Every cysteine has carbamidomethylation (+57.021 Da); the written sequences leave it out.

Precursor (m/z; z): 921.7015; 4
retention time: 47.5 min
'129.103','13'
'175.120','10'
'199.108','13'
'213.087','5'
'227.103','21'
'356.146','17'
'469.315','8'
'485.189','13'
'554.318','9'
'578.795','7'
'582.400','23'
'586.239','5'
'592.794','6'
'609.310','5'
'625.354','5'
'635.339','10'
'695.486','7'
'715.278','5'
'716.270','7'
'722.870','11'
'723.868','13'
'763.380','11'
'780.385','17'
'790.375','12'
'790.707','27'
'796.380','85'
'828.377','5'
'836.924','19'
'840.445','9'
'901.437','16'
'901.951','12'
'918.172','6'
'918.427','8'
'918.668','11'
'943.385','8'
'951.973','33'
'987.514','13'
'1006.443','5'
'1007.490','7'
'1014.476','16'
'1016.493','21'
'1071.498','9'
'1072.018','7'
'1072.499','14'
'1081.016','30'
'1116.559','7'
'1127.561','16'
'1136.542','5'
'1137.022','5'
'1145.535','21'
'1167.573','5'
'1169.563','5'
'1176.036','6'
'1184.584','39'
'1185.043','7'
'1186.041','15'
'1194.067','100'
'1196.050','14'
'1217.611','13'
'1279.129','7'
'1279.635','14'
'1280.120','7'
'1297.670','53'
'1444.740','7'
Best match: GGEDDELKGLLGLPEEETELDNLTEFNTAHNKR
Confidence: 0.99
Modifications: none; Matched intensity: 72%; From protein: Nuclear inhibitor of protein phosphatase 1 (PPP1R8, Q12972); Measured neutral mass: 3682.777 Da
Peak identities:
175.120: y1
199.108: int PE-CO
227.103: int PE
356.146: int PEE
485.189: int PEEE
554.318: y4
586.239: int PEEET
592.794: b12^2
609.310: y10^2
625.354: y5
715.278: int PEEETE
716.270: b7
722.870: y12^2
780.385: y13^2
796.380: y20^3
836.924: y14^2
840.445: y7
951.973: y16^2
987.514: y8
1007.490: y17-H2O^2
1014.476: b10
1016.493: y17^2
1072.018: y18-H2O^2
1072.499: y18-NH3^2
1081.016: y18^2
1116.559: y9
1127.561: b11
1136.542: y19-H2O^2
1137.022: y19-NH3^2
1145.535: y19^2
1184.584: b12
1194.067: y20^2
1217.611: y10
1279.129: y22^2
1279.635: y22^2 13C
1297.670: b13
1444.740: y12

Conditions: The sample material stems from Homo sapiens. The fragmentation method was HCD.